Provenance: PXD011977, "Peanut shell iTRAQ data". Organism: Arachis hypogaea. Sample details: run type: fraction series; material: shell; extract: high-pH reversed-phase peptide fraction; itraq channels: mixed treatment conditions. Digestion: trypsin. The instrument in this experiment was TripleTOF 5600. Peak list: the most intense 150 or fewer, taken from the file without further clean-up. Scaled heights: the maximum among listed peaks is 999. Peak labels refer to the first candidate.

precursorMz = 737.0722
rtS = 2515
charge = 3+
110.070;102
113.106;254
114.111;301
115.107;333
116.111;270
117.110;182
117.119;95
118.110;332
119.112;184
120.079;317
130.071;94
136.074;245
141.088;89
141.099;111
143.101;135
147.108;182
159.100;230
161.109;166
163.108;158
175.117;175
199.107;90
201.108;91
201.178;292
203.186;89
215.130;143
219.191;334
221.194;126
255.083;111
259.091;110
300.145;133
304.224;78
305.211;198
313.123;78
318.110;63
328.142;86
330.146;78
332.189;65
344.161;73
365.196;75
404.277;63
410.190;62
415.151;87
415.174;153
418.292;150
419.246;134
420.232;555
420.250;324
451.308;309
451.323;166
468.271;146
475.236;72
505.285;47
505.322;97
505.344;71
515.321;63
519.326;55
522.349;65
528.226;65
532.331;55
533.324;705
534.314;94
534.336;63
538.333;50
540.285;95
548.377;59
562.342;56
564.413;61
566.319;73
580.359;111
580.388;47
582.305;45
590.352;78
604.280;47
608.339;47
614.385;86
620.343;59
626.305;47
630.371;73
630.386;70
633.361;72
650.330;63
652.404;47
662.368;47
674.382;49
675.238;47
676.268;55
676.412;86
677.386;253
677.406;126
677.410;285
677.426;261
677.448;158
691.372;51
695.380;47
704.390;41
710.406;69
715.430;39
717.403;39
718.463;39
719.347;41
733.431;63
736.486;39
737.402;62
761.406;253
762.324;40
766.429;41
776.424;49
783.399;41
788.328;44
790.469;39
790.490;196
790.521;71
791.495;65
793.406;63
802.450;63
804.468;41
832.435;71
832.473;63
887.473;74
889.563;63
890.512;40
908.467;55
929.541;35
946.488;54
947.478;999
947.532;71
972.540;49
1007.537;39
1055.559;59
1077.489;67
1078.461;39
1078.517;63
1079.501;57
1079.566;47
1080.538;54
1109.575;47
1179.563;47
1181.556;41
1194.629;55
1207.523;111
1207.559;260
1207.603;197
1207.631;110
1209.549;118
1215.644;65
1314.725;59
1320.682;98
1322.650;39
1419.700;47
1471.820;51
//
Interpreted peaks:
y1 +K(itraq8) 451.32
y2 +E 580.36
y3 +P 677.41
y4 +L 790.49
y5 +V 889.56
b1 +(itraq8)-D 420.23
b2 +I 533.32
b3 +P 630.37
b4 +M 761.41
b5 +A 832.44
b6 +D 947.48
b7 +M 1078.52
b8 +E 1207.56
b10 +IV 1419.70
y2-H2O 562.34
b2-H2O 515.32
a2 505.32
a8 1179.56
MAD internal 318.11
intact tag 305.21
tag reporter 113.11
tag reporter 114.11
tag reporter 115.11
tag reporter 116.11
tag reporter 117.11
tag reporter 117.12
tag reporter 118.11
tag reporter 119.11
y4 isotope 791.50
Interpretation: (itraq8)-DIPMADMEIVLPEK(itraq8)
How sure: 99%
Not ruled out: nothing close
Mods: an iTRAQ 8-plex tag on the N-terminus and an iTRAQ 8-plex tag on K14
Monoisotopic mass: 2208.1995 Da
Mass error: -2.2 ppm
Backbone bonds with an ion: 13 of 13
Neutral mass: 2208.195 Da
Order not fixed by the main ion series: none